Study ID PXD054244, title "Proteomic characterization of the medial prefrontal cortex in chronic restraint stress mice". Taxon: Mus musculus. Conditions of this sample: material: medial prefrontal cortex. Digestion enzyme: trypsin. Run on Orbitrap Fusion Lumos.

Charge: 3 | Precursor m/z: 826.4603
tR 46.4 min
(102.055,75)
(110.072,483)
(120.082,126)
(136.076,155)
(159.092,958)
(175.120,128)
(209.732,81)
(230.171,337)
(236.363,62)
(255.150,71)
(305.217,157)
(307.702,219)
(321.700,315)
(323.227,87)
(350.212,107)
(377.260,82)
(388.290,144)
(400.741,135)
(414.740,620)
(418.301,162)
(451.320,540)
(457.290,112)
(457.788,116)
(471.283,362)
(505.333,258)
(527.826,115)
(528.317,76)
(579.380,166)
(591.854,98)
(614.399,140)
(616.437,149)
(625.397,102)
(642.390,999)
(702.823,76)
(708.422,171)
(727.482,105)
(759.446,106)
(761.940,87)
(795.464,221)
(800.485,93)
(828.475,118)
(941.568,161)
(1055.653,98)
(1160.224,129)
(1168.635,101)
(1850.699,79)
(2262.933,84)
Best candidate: [+304.2071]-ISHWLLQQGSDLSEQK[+304.2071]
Confidence: 0.99
PTMs: a TMTpro tag on the N-terminus and a TMTpro tag on K16 | Elemental formula: C98[13C]14H179N25[15N]4O33 | Precursor error: +0.8 ppm | Share of listed intensity explained: 65% | Precursor neutral mass: 2476.359 Da
What each peak is:
E immonium 102.055
H immonium 110.072
W immonium 159.092
cleaved tag 305.217
b3²⁺ 321.700
b4²⁺ 414.740
b1 418.301
y1 451.320
b5²⁺ 471.283
b2 505.333
b6²⁺ 527.826
y2 579.380
b7²⁺ 591.854
a3 614.399
b3 642.390
y3 708.422
y4 795.464
b4 828.475
b5 941.568